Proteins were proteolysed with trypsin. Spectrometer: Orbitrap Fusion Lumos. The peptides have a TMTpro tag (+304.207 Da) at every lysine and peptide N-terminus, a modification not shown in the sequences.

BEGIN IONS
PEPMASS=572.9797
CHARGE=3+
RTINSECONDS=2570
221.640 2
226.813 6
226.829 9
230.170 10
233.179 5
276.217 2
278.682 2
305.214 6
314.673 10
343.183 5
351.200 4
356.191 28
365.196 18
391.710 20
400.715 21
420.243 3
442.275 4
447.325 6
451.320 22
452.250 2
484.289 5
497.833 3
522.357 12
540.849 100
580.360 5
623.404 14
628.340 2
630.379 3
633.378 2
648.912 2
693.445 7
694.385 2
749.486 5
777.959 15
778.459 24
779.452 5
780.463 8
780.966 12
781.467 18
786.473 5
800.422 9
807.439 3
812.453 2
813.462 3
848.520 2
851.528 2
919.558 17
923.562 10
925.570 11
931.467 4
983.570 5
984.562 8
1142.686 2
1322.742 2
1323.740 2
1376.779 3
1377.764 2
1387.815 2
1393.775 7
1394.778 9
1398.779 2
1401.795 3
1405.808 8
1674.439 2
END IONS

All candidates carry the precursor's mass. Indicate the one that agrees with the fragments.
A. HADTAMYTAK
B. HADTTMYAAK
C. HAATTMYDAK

A - HADTAMYTAK.

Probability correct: 99%
Annotation: y(1) (451.320); y(2) (522.357); y(3) (623.404); y(4) (786.473); b(1) (442.275); b(1)²⁺ (221.640); b(3) (628.340); b(3)²⁺ (314.673); b(4)²⁺ (365.196); b(5) (800.422); b(5)²⁺ (400.715); b(6) (931.467); b(4)-H2O²⁺ (356.191); b(5)-H2O²⁺ (391.710); cleaved tag (305.214)